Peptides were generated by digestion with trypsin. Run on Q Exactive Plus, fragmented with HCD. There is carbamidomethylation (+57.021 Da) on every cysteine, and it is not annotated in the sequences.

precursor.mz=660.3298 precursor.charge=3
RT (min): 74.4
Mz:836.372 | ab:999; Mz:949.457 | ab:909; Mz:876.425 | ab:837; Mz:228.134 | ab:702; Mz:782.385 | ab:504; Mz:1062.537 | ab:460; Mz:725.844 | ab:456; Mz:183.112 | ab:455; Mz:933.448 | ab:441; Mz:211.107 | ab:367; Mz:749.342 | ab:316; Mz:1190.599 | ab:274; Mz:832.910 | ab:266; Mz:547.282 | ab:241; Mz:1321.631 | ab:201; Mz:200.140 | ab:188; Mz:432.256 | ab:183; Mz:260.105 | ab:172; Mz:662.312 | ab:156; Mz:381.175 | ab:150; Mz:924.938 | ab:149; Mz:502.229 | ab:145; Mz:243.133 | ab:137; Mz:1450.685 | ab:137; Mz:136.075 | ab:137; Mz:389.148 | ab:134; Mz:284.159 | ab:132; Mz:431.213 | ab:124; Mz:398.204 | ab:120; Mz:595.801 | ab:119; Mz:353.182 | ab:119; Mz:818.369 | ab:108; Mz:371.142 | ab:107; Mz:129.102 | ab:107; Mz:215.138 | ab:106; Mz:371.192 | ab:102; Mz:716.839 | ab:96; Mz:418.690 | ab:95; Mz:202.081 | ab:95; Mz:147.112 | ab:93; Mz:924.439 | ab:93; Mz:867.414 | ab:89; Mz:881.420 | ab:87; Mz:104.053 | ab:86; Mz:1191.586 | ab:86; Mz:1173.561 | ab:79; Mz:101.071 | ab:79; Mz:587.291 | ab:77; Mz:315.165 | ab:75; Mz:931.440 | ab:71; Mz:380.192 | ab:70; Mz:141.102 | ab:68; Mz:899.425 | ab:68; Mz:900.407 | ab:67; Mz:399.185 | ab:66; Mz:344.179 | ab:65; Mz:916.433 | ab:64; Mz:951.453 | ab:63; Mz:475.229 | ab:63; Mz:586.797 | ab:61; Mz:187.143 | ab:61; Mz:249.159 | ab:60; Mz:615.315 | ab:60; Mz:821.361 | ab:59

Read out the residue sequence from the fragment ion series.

For precursor m/z 660.3298 and charge 3+: neutral mass 1977.968 Da.

The y-ion series, read from the C-terminus, with a start of 19.018 (water plus a proton):
y1 147.112: +128.094 = K
y3 432.256: +285.144 = a gap (could be E + R, or V + W, in either order)
y4 547.282: +115.026 = D
y5 662.312: +115.030 = D
y6 749.342: +87.030 = S
y7 836.372: +87.030 = S
y8 949.457: +113.085 = L/I
y9 1062.537: +113.080 = L/I
y10 1190.599: +128.062 = Q
y11 1321.631: +131.032 = M
y12 1450.685: +129.054 = E
Last y -> MH+ (whole peptide): 528.29 = a gap that this step does not resolve

b series, read from the N-terminus, starting from a proton (1.007):
b2 228.134: +227.127 = a gap (could be A + R, or L/I + N, or Q + V, in either order)
b3 315.165: +87.031 = S

Between the cleavages of b 315.165 and y 1450.685, by the precursor mass: 214.13 = a gap (could be L/I + T, in either order)

Partial sequence: [227.127 Da]S[214.13 Da]EMQLLSSDD[285.144 Da]K. Mass does not tell L from I, so L stands for either.

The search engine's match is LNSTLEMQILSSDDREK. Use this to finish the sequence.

227.127: LN, 227.127 by calculation
214.13: TL, 214.132 by calculation
285.144: RE, 285.144 by calculation
The peptide's calculated mass is 1977.968 Da.

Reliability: firm
Peak assignments: 101.07 [imm. Q], 104.05 [imm. M], 129.10 [y1-H2O], 147.11 [y1], 187.14 [internal TL-CO], 200.14 [a2], 202.08 [internal NS], 211.11 [b2-NH3], 215.14 [internal TL], 228.13 [b2], 243.13 [internal LE], 260.11 [internal MQ], 315.17 [b3], 344.18 [internal TLE], 389.15 [internal EMQ], 398.20 [b4-H2O], 399.19 [b4-NH3], 418.69 [y7^2], 431.21 [internal STLE], 432.26 [y3], 475.23 [y8^2], 502.23 [internal LEMQ], 547.28 [y4], 586.80 [y10-H2O^2], 587.29 [y10-NH3^2], 595.80 [y10^2], 662.31 [y5], 716.84 [y12-H2O^2], 725.84 [y12^2], 749.34 [y6], 782.39 [y13^2], 818.37 [y7-H2O], 832.91 [y14^2], 836.37 [y7], 867.41 [y15-H2O^2], 876.43 [y15^2], 899.43 [b8-H2O], 900.41 [b8-NH3], 924.44 [y16-H2O^2], 924.94 [y16-NH3^2], 931.44 [y8-H2O], 933.45 [y16^2], 949.46 [y8], 1062.54 [y9], 1190.60 [y10], 1321.63 [y11], 1450.69 [y12]